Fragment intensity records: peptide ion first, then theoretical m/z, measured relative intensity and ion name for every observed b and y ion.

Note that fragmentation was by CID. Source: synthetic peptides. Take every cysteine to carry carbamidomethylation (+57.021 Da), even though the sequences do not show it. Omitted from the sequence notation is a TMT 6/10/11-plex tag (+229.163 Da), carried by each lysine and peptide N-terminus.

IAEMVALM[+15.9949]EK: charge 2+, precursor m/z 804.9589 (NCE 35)
  343.254 | 2 "b1"
  376.276 | 2 "y1"
  414.291 | 1 "b2"
  505.318 | 1 "y2"
  543.334 | 2 "b3"
  674.374 | 1 "b4"
  773.443 | 100 "b5"
  836.475 | 1 "y5"
  844.480 | 1 "b6"
  957.564 | 1 "b7"
  1066.584 | 1 "y7"
  1233.642 | 1 "b9"
  1266.663 | 2 "y9"

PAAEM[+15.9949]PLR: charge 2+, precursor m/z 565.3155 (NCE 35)
  175.119 | 15 "y1"
  266.649 | 1 "y4 2+"
  288.203 | 1 "y2"
  331.171 | 1 "y5 2+"
  385.256 | 12 "y3"
  398.260 | 9 "b2"
  402.208 | 2 "y7 2+"
  469.297 | 27 "b3"
  532.291 | 100 "y4"
  598.340 | 83 "b4"
  661.334 | 6 "y5"
  732.371 | 5 "y6"
  745.375 | 30 "b5"
  803.408 | 14 "y7"
  842.428 | 2 "b6"
  955.512 | 23 "b7"

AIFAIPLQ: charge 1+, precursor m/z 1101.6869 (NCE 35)
  414.291 | 5 "b2"
  561.360 | 15 "b3"
  632.397 | 52 "b4"
  745.481 | 100 "b5"
  842.534 | 2 "b6"
  955.618 | 12 "b7"